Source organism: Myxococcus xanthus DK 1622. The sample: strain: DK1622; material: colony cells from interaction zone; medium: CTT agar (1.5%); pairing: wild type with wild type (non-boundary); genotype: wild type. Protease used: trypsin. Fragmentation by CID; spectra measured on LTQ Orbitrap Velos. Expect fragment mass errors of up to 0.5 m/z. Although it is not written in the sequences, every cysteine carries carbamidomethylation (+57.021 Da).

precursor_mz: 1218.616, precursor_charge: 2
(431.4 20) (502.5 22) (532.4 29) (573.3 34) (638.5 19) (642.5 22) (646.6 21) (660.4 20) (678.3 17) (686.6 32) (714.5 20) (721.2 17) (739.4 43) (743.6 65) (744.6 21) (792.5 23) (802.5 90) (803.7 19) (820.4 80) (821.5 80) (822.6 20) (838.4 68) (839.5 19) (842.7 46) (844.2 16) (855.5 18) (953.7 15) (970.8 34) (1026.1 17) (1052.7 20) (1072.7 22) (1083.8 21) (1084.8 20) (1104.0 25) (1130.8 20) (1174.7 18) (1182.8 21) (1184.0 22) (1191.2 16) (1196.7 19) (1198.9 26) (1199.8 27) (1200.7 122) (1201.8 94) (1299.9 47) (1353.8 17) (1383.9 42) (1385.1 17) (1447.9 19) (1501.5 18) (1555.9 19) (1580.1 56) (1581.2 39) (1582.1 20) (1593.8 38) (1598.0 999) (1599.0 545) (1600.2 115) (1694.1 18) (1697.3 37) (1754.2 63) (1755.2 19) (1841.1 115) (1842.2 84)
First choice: CSFTVSGVPSNTDLQVGLAAGGGLK as its M+1 isotope [very likely, 85%]; alternatively another sequence or form [long shot, 15%]
Modified residues: only the fixed ones
Share of listed intensity explained: 69%
Bonds covered: 12 of 24
Protein match: Uncharacterized protein (MXAN_7212, Q1CW98)
Residues: 90-114
Order not fixed by the main ion series: C1-V5, P9-N11, L14-Q15, L18-A19, G21-K25
Fragment annotation:
(431.4 20) [y5] (502.5 22) [y6] (532.4 29) [?] (573.3 34) [?] (638.5 19) [?] (642.5 22) [?] (646.6 21) [?] (660.4 20) [?] (678.3 17) [?] (686.6 32) [y8] (714.5 20) [?] (721.2 17) [?] (739.4 43) [b7] (743.6 65) [y9] (744.6 21) [y9 13C] (792.5 23) [?] (802.5 90) [?] (803.7 19) [?] (820.4 80) [b8-18] (821.5 80) [b8-17] (822.6 20) [b8-17 13C] (838.4 68) [b8] (839.5 19) [b8 13C] (842.7 46) [y10] (844.2 16) [?] (855.5 18) [?] (953.7 15) [?] (970.8 34) [?] (1026.1 17) [?] (1052.7 20) [?] (1072.7 22) [?] (1083.8 21) [y12] (1084.8 20) [?] (1104.0 25) [?] (1130.8 20) [?] (1174.7 18) [?] (1182.8 21) [?] (1184.0 22) [?] (1191.2 16) [?] (1196.7 19) [?] (1198.9 26) [y13] (1199.8 27) [?] (1200.7 122) [?] (1201.8 94) [?] (1299.9 47) [y14] (1353.8 17) [?] (1383.9 42) [?] (1385.1 17) [?] (1447.9 19) [b14-18] (1501.5 18) [?] (1555.9 19) [?] (1580.1 56) [y17-18] (1581.2 39) [y17-18 13C] (1582.1 20) [?] (1593.8 38) [b15] (1598.0 999) [y17] (1599.0 545) [y17 13C] (1600.2 115) [?] (1694.1 18) [?] (1697.3 37) [?] (1754.2 63) [y19] (1755.2 19) [y19 13C] (1841.1 115) [y20] (1842.2 84) [y20 13C]